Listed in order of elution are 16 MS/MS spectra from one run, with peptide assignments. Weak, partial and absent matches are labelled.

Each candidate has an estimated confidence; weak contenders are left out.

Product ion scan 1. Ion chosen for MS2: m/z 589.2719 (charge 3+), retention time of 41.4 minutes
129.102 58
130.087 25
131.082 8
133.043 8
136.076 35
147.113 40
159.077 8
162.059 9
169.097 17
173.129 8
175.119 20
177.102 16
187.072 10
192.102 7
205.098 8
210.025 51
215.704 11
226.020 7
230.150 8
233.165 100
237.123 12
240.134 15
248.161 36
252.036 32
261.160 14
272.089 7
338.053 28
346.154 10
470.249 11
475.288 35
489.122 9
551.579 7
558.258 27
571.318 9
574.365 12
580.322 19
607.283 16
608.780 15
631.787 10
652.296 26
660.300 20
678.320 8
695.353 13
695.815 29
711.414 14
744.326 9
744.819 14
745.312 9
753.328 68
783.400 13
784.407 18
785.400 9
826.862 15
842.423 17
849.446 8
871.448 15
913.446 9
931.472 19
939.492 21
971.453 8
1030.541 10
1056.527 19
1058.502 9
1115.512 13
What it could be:
#1 LFN(deam)SSC(cam)GQC(cam)HVGGITK [probable]
Source protein: Photosystem II extrinsic protein V (psbV, D1J771)
Peak identities: 129.102 is y1-H2O, 130.087 is y1-NH3, 133.043 is C(cam) immonium, 147.113 is y1, 230.150 is y2-H2O, 233.165 is a2, 248.161 is y2, 261.160 is b2, 475.288 is y5, 551.579 is y15+++, 608.780 is y11++, 652.296 is y12++, 695.815 is y13++, 711.414 is y7, 744.326 is y14-H2O++, 744.819 is y14-NH3++, 753.328 is y14++, 826.862 is y15++, 871.448 is y8, 1056.527 is y10

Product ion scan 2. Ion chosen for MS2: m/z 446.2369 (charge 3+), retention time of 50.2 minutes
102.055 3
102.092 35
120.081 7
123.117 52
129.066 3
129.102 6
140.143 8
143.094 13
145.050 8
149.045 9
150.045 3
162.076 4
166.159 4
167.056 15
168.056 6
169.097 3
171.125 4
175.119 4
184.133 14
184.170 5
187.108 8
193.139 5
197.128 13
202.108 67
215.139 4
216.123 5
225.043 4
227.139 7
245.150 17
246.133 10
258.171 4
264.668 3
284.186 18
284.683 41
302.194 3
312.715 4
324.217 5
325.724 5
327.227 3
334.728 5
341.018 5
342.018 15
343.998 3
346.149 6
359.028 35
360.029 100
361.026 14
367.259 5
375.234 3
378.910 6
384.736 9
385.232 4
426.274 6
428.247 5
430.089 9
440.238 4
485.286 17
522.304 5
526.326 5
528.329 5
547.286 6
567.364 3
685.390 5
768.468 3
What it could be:
#1 EIDVNDKFSLR with an M+1 precursor [uncertain]
Peak identities: 102.055 is a1, 120.081 is F immonium, 175.119 is y1, 215.139 is a2, 375.234 is y3, 440.238 is y7++, 522.304 is y4, 547.286 is y9++

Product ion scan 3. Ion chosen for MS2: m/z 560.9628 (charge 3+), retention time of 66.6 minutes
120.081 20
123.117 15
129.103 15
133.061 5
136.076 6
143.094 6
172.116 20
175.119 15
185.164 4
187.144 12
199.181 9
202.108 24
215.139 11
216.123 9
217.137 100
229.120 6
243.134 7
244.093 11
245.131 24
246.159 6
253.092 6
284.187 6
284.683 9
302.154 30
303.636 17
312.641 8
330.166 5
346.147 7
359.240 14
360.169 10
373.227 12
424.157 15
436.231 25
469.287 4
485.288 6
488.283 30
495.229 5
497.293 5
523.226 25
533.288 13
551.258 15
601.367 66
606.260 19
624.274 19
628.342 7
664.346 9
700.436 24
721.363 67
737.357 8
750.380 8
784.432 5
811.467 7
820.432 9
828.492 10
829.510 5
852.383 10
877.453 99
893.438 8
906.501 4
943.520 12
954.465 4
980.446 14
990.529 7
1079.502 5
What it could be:
#1 HDGNVTLDQVIEIAR with an M+1 precursor [secure]
Source protein: 60S ribosomal protein L12 (Esi_0194_0014, D7FPM0)
Peak identities: 175.119 is y1, 246.159 is y2, 253.092 is b2, 303.636 is b6-H2O++, 312.641 is b6++, 330.166 is internal TLD, 359.240 is y3, 424.157 is b4, 488.283 is y4, 495.229 is a5, 523.226 is b5, 601.367 is y5, 606.260 is b6-H2O, 624.274 is b6, 700.436 is y6, 737.357 is b7, 811.467 is y7-NH3, 828.492 is y7, 852.383 is b8, 943.520 is y8, 980.446 is b9, 1079.502 is b10

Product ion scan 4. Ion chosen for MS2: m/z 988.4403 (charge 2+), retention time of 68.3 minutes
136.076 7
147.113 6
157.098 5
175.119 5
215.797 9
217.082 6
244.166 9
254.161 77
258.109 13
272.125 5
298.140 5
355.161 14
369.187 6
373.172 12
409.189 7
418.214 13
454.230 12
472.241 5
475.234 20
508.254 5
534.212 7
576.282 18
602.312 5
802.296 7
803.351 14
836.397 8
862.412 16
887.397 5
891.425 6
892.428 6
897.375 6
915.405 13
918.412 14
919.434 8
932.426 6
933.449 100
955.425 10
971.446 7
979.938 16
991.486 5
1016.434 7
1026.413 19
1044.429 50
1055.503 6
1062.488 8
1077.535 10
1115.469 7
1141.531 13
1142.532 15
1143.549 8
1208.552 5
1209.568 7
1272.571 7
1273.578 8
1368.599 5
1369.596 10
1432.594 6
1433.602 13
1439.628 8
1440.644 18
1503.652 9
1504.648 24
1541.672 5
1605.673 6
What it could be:
#1 GVDTVAC(cam)MSVNDAFVM(ox)SR with an M+1 precursor [probable]
Source protein: Peroxyredoxin (PRX5, D8LG20)
Peak identities: 157.098 is b2, 175.119 is y1, 272.125 is b3, 355.161 is b4-H2O, 373.172 is b4, 409.189 is y3, 454.230 is b5-H2O, 472.241 is b5, 508.254 is y4, 955.425 is y8, 1077.535 is y10-CH4SO, 1141.531 is y10, 1142.532 is y10 isotope, 1272.571 is y11, 1273.578 is y11 isotope, 1368.599 is y12-CH4SO, 1369.596 is y12-CH4SO isotope, 1432.594 is y12, 1433.602 is y12 isotope, 1503.652 is y13, 1504.648 is y13 isotope

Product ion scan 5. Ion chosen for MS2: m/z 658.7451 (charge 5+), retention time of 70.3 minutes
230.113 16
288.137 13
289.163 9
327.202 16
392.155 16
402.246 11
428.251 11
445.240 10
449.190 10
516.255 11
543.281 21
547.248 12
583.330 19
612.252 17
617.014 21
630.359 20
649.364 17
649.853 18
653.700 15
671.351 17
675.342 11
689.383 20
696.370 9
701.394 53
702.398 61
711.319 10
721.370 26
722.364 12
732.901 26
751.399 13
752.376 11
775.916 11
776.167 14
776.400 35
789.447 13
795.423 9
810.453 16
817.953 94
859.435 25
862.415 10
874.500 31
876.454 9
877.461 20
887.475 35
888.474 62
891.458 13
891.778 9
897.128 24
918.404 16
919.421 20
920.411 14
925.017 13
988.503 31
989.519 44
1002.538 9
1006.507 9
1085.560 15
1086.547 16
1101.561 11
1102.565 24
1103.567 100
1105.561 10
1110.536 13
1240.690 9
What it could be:
#1 GMVLAKPGTITPHNTFESELYILTKEEGGR with an M+1 precursor [probable]
Source protein: Elongation factor Tu, chloroplastic (tufA, D1J725)
Peak identities: 288.137 is b3, 289.163 is y3, 445.240 is y8++, 547.248 is y5, 583.330 is b6-NH3, 675.342 is y6, 751.399 is b15-NH3++, 776.400 is y7, 897.128 is y24+++, 1002.538 is y9, 1101.561 is y19-H2O++, 1110.536 is y19++

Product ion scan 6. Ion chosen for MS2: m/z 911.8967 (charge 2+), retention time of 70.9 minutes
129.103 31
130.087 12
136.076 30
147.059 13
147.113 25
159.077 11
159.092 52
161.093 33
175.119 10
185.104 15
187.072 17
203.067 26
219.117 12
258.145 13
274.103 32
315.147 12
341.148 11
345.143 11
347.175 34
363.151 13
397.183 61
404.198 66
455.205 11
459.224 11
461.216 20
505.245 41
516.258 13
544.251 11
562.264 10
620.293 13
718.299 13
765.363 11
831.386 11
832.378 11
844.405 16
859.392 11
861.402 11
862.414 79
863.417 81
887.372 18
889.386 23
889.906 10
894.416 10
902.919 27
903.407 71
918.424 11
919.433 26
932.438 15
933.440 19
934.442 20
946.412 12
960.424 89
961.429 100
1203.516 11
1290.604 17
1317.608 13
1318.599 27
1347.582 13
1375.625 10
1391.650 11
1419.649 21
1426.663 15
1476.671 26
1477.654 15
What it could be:
#1 GAWC(pam)AGTGGEEISGISDAA [outside chance]
Peak identities: 159.092 is W immonium, 161.093 is y2, 315.147 is b3, 345.143 is y4-H2O, 363.151 is y4, 620.293 is y7, 718.299 is b7, 844.405 is y9-H2O, 862.414 is y9, 863.417 is y9 isotope, 1203.516 is b12, 1347.582 is b14

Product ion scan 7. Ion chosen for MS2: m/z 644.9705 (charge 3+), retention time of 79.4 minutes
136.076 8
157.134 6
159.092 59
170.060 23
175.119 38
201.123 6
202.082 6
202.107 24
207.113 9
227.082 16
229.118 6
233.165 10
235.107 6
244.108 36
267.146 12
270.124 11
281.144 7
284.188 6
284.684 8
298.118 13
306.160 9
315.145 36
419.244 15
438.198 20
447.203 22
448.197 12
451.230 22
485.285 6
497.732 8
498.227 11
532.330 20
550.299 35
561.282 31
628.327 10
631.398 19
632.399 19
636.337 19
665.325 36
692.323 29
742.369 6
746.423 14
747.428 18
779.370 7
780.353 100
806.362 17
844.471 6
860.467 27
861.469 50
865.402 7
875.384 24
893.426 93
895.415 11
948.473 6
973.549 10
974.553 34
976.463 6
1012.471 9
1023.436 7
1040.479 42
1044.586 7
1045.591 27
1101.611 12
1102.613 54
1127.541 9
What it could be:
#1 RGM(ox)SIMNSFIN(deam)DVFER [secure]
Source protein: Histone H2B (Esi_0037_0094, D7FWI8)
Peak identities: 175.119 is y1, 201.123 is internal SI, 202.082 is internal NS, 207.113 is internal SF-CO, 229.118 is internal IN(deam), 235.107 is internal SF, 281.144 is b5++, 438.198 is b8-H2O++, 447.203 is b8++, 448.197 is b4, 451.230 is y3, 550.299 is y4, 561.282 is b5, 628.327 is b6-CH4SO, 665.325 is y5, 692.323 is b6, 742.369 is b7-CH4SO, 780.353 is y6, 806.362 is b7, 875.384 is b8-H2O, 976.463 is b9-CH4SO, 1023.436 is b9-NH3, 1127.541 is y9

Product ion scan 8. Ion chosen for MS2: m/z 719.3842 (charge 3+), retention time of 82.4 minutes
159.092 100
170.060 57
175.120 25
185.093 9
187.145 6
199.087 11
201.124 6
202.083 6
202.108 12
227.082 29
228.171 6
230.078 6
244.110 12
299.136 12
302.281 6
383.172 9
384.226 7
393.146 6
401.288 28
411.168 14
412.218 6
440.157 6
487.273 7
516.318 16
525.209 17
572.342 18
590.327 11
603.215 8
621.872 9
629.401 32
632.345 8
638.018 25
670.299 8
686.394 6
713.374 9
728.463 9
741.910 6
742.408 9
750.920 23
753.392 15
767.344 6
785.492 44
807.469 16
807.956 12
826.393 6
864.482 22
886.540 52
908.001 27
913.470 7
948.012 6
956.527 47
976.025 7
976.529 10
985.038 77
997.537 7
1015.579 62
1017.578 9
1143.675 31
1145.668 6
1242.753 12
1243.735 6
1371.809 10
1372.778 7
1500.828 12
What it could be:
#1 WGPSNIEEVKETGVLDLLR with an M+1 precursor [secure]
Source protein: Uncharacterized protein (Esi_0143_0009, D7FKB3)
Peak identities: 159.092 is W immonium, 175.120 is y1, 185.093 is internal PS, 202.083 is internal SN, 228.171 is internal VK, 244.110 is b2, 299.136 is internal PSN, 401.288 is y3, 412.218 is internal PSNI, 516.318 is y4, 525.209 is b5-NH3, 572.342 is y10++, 621.872 is y11++, 629.401 is y5, 638.018 is y17+++, 686.394 is y12++, 713.374 is p-NH3+++, 728.463 is y6, 741.910 is y13-H2O++, 742.408 is y13-NH3++, 750.920 is y13++, 767.344 is b7-NH3, 785.492 is y7, 807.469 is y14++, 864.482 is y15++, 886.540 is y8, 908.001 is y16++, 948.012 is y17-NH3++, 956.527 is y17++, 976.025 is y18-H2O++, 976.529 is y18-NH3++, 985.038 is y18++, 1015.579 is y9, 1143.675 is y10, 1242.753 is y11, 1371.809 is y12, 1500.828 is y13

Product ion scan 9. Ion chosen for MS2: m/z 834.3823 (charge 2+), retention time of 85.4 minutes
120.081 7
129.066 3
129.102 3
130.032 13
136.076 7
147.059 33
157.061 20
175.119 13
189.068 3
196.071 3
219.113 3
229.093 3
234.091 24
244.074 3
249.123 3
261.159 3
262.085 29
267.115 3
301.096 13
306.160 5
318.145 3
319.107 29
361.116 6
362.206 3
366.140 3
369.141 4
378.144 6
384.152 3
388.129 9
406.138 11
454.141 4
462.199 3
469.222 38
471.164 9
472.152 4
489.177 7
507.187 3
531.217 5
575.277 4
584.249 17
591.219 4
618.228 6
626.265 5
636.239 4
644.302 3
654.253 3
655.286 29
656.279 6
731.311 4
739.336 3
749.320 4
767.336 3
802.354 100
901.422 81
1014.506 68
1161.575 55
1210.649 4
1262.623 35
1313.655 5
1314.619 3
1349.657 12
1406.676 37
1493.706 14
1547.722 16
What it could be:
#1 C(pam)SGSTFLVFADYMR [probable]
Source protein: transketolase (Esi_0002_0327, D7FQF5)
Peak identities: 120.081 is F immonium, 136.076 is Y immonium, 147.059 is a1, 175.119 is y1, 219.113 is internal FA, 234.091 is a2, 244.074 is b2-H2O, 249.123 is internal TF, 261.159 is internal FL, 262.085 is b2, 301.096 is b3-H2O, 306.160 is y2, 319.107 is b3, 362.206 is internal TFL, 378.144 is a4, 388.129 is b4-H2O, 406.138 is b4, 469.222 is y3, 489.177 is b5-H2O, 507.187 is b5, 584.249 is y4, 636.239 is b6-H2O, 654.253 is b6, 655.286 is y5, 749.320 is b7-H2O, 767.336 is b7, 802.354 is y6, 901.422 is y7, 1014.506 is y8, 1161.575 is y9, 1262.623 is y10, 1349.657 is y11, 1406.676 is y12, 1493.706 is y13

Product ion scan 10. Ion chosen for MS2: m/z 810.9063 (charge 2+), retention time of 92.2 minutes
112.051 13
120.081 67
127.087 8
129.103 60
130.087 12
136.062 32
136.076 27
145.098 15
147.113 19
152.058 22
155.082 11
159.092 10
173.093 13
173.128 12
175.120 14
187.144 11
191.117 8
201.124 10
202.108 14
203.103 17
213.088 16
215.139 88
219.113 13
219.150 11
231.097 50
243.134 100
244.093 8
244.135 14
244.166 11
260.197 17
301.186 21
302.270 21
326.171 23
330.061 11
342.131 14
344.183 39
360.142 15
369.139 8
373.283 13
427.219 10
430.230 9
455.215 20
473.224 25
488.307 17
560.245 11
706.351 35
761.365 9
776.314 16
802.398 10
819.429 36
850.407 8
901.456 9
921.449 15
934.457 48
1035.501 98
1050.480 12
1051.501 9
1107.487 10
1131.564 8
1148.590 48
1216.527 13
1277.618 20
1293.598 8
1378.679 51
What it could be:
#1 IETELTDICDDILK [secure]
Source protein: 14-3-3-like protein (1433:1, D7FN58)
Peak identities: 129.103 is y1-H2O, 130.087 is y1-NH3, 147.113 is y1, 203.103 is internal ET-CO, 213.088 is internal ET-H2O, 215.139 is a2, 231.097 is internal ET, 243.134 is b2, 260.197 is y2, 326.171 is b3-H2O, 342.131 is internal ETE-H2O, 344.183 is b3, 360.142 is internal ETE, 373.283 is y3, 455.215 is b4-H2O, 473.224 is b4, 488.307 is y4, 706.351 is y6, 819.429 is y7, 934.457 is y8, 1035.501 is y9, 1131.564 is y10-NH3, 1148.590 is y10, 1277.618 is y11, 1378.679 is y12

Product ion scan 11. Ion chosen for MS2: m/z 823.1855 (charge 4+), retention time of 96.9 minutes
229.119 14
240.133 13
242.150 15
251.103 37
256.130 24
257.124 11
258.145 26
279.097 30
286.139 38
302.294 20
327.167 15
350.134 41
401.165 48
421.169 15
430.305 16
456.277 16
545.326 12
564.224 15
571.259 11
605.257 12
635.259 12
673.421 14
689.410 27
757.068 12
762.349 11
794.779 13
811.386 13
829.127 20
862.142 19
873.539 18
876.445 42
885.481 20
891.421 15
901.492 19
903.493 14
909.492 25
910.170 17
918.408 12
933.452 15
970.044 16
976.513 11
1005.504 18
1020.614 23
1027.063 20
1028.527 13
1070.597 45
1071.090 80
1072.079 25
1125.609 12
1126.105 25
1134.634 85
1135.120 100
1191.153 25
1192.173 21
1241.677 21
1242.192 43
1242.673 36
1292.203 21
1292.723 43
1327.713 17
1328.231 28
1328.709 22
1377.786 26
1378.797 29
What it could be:
#1 DGIDYAATTIQSNYERIPFLFTVKDLVAK with an M+1 precursor [secure]
Source protein: Manganese stabilising protein (PsbO, D8LG03)
Peak identities: 258.145 is a3, 286.139 is b3, 350.134 is internal DYA, 401.165 is b4, 421.169 is internal DYAA, 430.305 is y4, 456.277 is internal VKDL, 545.326 is y5, 564.224 is b5, 635.259 is b6, 673.421 is y6, 689.410 is y12++, 873.539 is y8, 885.481 is y23+++, 970.044 is y16++, 1020.614 is y9, 1027.063 is y17++, 1070.597 is y18++, 1071.090 is y18++ isotope, 1125.609 is y19-H2O++, 1126.105 is y19-NH3++, 1134.634 is y19++, 1191.153 is y20++, 1241.677 is y21++, 1292.203 is y22++, 1327.713 is y23++, 1377.786 is y12, 1378.797 is y12 isotope

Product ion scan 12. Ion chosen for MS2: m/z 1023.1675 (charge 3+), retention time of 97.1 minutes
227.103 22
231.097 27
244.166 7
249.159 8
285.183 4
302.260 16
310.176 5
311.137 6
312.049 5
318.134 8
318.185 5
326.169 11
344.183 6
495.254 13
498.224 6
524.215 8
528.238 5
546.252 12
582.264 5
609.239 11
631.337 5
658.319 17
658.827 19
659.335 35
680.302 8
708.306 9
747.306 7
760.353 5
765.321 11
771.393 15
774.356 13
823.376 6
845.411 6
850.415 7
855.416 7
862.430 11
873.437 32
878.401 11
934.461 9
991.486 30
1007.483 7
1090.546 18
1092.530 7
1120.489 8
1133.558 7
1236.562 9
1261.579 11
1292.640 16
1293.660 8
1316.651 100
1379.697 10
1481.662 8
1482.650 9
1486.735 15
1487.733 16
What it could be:
#1 YIGPDLDVPSM(ox)GYGVGLPEVGYLYGQYK with an M+1 precursor [secure]
Source protein: glutamate dehydrogenase (NADP(+)) (GDH1, D8LK56)
Peak identities: 227.103 is internal PE, 249.159 is a2, 310.176 is y2, 326.169 is internal PDL, 495.254 is y4, 528.238 is b5-H2O, 546.252 is b5, 658.319 is y5, 658.827 is y11++, 659.335 is b6, 771.393 is y6, 774.356 is b7, 855.416 is b8-H2O, 873.437 is b8, 934.461 is y7, 991.486 is y8, 1090.546 is y9, 1261.579 is b12, 1316.651 is y11, 1481.662 is b14, 1486.735 is y13, 1487.733 is y13 isotope

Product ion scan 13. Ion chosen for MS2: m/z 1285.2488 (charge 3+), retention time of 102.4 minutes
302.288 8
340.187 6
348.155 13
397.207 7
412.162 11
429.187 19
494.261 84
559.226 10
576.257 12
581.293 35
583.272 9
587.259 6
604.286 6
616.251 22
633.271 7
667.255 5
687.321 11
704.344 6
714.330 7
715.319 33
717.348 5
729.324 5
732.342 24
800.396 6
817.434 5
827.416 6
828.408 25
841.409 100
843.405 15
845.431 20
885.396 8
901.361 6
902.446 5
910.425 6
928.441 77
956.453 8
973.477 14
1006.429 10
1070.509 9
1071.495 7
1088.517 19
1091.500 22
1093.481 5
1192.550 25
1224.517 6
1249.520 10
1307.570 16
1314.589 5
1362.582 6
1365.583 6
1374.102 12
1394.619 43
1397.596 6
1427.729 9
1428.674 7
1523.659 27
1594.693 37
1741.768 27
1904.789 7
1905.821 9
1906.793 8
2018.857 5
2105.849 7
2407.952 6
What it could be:
#1 QNWFGVIGADPELGGGM(ox)SNYFAESDTYSPYSPYSK with an M+3 precursor [probable]
Source protein: Extrinsic protein in photosystem II (Esi_0099_0089, D8LUC2)
Peak identities: 340.187 is internal PEL, 348.155 is internal FAE, 397.207 is y3, 412.162 is b3-NH3, 429.187 is b3, 494.261 is y4, 559.226 is b4-NH3, 576.257 is b4, 581.293 is y5, 616.251 is b5-NH3, 633.271 is b5, 714.330 is b6-H2O, 715.319 is b6-NH3, 732.342 is b6, 817.434 is a7, 827.416 is b7-H2O, 828.408 is b7-NH3, 841.409 is y7, 845.431 is b7, 902.446 is b8, 910.425 is y8-H2O, 928.441 is y8, 956.453 is b9-NH3, 973.477 is b9, 1070.509 is b10-H2O, 1071.495 is b10-NH3, 1088.517 is b10, 1091.500 is y9, 1192.550 is y10, 1307.570 is y11, 1314.589 is b12, 1394.619 is y12, 1523.659 is y13, 1594.693 is y14, 1741.768 is y15, 1904.789 is y16, 2018.857 is y17

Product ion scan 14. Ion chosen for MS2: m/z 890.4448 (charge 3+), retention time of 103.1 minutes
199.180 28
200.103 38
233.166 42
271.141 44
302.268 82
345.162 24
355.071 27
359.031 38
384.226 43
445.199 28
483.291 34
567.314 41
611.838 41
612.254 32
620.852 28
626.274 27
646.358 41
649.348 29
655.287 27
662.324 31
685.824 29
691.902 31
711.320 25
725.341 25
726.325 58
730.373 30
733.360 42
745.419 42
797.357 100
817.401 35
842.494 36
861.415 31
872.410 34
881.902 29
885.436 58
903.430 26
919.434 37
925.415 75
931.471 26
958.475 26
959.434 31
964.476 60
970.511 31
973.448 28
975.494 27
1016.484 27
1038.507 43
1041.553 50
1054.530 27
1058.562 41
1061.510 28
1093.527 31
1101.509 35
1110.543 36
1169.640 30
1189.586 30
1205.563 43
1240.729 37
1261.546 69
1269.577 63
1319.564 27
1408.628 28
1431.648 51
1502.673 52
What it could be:
#1 AAGAIVYVTEVDPIC(cam)ALQAAM(ox)EGFR with an M+1 precursor [secure]
Source protein: Adenosylhomocysteinase (SAH1, D7G8Q4)
Peak identities: 200.103 is b3, 271.141 is b4, 345.162 is internal IC(cam)A, 384.226 is b5, 483.291 is b6, 626.274 is y11-H2O++, 646.358 is b7, 655.287 is y5, 662.324 is y6-CH4SO, 726.325 is y6, 733.360 is y7-CH4SO, 745.419 is b8, 797.357 is y7, 903.430 is y16-NH3++, 925.415 is y8, 1038.507 is y9, 1093.527 is y19++, 1189.586 is b12, 1269.577 is y11

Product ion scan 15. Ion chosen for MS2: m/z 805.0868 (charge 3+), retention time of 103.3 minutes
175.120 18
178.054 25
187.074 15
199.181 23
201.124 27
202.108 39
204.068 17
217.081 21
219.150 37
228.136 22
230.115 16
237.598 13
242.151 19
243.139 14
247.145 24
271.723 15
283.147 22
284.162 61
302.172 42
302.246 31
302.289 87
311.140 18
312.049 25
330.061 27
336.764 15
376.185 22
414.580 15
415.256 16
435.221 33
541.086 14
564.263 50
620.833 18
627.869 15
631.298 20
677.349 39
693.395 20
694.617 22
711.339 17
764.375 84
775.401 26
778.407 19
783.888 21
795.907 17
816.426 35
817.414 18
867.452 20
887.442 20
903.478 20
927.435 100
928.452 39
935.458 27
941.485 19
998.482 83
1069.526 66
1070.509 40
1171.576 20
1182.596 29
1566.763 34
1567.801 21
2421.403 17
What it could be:
#1 STLIGFVGAPWTLAAYSIEGGSSK with an M+1 precursor [probable]
Source protein: Uroporphyrinogen decarboxylase, chloroplast (UROD1, D7FQS7)
Peak identities: 228.136 is internal VGA, 284.162 is b3-H2O, 302.172 is b3, 415.256 is b4, 435.221 is y5, 564.263 is y6, 677.349 is y7, 764.375 is y8, 783.888 is y15++, 927.435 is y9, 998.482 is y10, 1069.526 is y11, 1182.596 is y12, 1566.763 is y15

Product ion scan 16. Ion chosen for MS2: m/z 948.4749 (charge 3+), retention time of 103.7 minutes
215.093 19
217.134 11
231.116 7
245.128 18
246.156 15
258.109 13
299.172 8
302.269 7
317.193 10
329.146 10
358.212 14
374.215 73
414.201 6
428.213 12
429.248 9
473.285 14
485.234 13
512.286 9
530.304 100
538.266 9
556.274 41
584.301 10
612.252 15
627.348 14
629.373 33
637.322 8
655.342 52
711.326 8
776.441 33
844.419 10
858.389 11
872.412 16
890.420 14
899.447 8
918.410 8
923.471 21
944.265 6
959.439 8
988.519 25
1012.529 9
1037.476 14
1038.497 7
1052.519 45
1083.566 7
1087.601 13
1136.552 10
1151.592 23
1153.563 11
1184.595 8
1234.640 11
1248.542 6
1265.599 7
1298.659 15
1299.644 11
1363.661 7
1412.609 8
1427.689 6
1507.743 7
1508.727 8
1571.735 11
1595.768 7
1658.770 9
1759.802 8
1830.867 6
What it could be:
#1 AVAGEAGVPFIATSGSEFVEM(ox)FVGVGAAR with an M+1 precursor [secure]
Source protein: FtsH protease (FTSH, D8LBE1)
Peak identities: 217.134 is internal PF-CO, 245.128 is internal PF, 246.156 is y2, 258.109 is internal AGE, 299.172 is b4, 317.193 is y3, 329.146 is internal AGEA, 358.212 is internal PFI, 374.215 is y4, 428.213 is b5, 429.248 is internal PFIA, 473.285 is y5, 530.304 is y6, 538.266 is b7-H2O, 556.274 is b7, 627.348 is a8, 629.373 is y7, 637.322 is b8-H2O, 655.342 is b8, 776.441 is y8, 899.447 is b10, 923.471 is y9, 988.519 is y10-CH4SO, 1012.529 is b11, 1052.519 is y10, 1083.566 is b12, 1151.592 is y11, 1298.659 is y12, 1427.689 is y13, 1507.743 is y15-CH4SO, 1571.735 is y15, 1658.770 is y16, 1759.802 is y17, 1830.867 is y18

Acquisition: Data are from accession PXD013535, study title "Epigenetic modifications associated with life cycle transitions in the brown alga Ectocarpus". The material is from Ectocarpus siliculosus. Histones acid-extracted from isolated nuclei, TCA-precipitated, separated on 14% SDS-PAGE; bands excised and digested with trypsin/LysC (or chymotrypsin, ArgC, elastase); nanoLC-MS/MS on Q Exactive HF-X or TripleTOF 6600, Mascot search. Peptides were produced with trypsin as the protease. Instrument: Q Exactive HF-X, HCD.